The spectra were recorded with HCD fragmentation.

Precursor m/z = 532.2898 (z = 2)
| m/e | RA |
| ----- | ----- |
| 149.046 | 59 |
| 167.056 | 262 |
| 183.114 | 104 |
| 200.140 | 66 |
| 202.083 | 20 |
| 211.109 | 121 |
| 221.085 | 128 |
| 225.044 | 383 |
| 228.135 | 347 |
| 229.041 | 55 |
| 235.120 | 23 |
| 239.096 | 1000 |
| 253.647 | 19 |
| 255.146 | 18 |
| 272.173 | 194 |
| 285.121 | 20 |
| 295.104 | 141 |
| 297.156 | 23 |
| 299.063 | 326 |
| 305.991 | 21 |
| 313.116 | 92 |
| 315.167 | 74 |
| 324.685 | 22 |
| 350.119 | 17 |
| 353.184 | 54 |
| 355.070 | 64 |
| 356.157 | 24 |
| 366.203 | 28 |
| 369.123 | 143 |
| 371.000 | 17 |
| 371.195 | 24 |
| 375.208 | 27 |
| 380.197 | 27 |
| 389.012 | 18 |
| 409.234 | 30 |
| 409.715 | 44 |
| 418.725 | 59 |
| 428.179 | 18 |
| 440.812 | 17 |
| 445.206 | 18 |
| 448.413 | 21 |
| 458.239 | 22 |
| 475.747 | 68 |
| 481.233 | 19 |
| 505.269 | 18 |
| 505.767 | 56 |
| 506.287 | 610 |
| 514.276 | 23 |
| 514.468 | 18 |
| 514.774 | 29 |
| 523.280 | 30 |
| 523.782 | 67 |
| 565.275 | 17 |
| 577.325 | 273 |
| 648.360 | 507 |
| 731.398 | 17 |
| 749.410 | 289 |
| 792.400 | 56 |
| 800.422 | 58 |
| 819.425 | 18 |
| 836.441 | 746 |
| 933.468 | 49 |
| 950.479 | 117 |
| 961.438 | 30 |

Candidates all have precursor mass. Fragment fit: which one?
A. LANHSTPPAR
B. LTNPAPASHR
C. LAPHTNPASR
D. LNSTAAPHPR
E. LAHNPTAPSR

(D)

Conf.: very strong
Assigned peaks: 836.441 is y8, 506.287 is y4, 648.360 is y6, 228.135 is b2, 749.410 is y7, 577.325 is y5, 272.173 is y2, 211.109 is b2-NH3, 950.479 is y9, 315.167 is b3, 475.747 is y9^2+, 200.140 is a2, 418.725 is y8^2+, 792.400 is b8, 933.468 is y9-NH3, 409.715 is y8-H2O^2+, 523.280 is p-H2O^2+, 409.234 is y3, 366.203 is y7-H2O^2+, 375.208 is y7^2+, 297.156 is b3-H2O, 235.120 is int. PH, 324.685 is y6^2+, 202.083 is int. NS, 255.146 is y2-NH3, 731.398 is y7-H2O